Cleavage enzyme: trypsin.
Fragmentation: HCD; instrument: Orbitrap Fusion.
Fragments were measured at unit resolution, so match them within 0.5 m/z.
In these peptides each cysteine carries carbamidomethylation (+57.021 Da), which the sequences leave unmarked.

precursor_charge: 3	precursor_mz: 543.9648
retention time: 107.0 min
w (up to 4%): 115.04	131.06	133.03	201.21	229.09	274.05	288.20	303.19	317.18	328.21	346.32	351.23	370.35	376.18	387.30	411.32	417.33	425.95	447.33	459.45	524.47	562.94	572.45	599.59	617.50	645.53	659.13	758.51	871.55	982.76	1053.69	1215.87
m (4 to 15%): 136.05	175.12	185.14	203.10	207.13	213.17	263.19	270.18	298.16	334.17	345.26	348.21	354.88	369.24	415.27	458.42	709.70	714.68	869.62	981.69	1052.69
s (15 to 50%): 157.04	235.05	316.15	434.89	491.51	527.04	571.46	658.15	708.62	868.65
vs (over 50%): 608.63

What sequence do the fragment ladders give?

The precursor ion (m/z 543.9648, charge 3+) has a neutral mass of 1628.873 Da.

y fragments, read from the C-terminus, starting with one water and one proton (19.018):
y ion 345.26: +326.24 = maybe Y + Y
y ion 458.42: +113.16 = L/I
y ion 571.46: +113.04 = L/I
y ion 708.62: +137.16 = H
y ion 868.65: +160.03 = C(+57.02)
y ion 981.69: +113.04 = L/I
y ion 1052.69: +71.00 = A
y ion 1215.87: +163.18 = Y
Gap between the last y ion and the whole peptide (MH+): 414.01 = a gap (residues unknown)

b ions: N-terminus first, starting mass one proton (1.007):
b2 203.10: +202.09 = possibly A + M, or D + S, or T + T (order not shown)
b3 316.15: +113.05 = L/I
b4 415.27: +99.12 = V

Partial sequence: (202.09 Da)LVYALCHLL(326.24 Da). Each L may be isoleucine.

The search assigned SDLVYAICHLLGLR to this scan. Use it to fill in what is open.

202.09 Da is SD, whose residues add up to 202.059.
326.24 Da is GLR, whose residues add up to 326.207.
Its calculated mass is 1628.871 Da, and the precursor gives 1628.873.

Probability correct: 99%
Interpreted peaks: 136.05 -> imm Y | 157.04 -> y1-H2O | 175.12 -> y1 or a2 | 185.14 -> b2-H2O | 203.10 -> b2 | 270.18 -> y2-H2O | 298.16 -> b3-H2O | 316.15 -> b3 | 345.26 -> y3 | 354.88 -> y6^2 | 387.30 -> a4 | 415.27 -> b4 | 434.89 -> y7^2 | 458.42 -> y4 | 459.45 -> y4 iso1 | 491.51 -> y8^2 | 527.04 -> y9^2 | 571.46 -> y5 | 572.45 -> y5 iso1 | 608.63 -> y10^2 | 658.15 -> y11^2 | 708.62 -> y6 | 709.70 -> y6 iso1 | 714.68 -> y12^2 | 868.65 -> y7 | 869.62 -> y7 iso1 | 981.69 -> y8 | 982.76 -> y8 iso1 | 1052.69 -> y9 | 1053.69 -> y9 iso1 | 1215.87 -> y10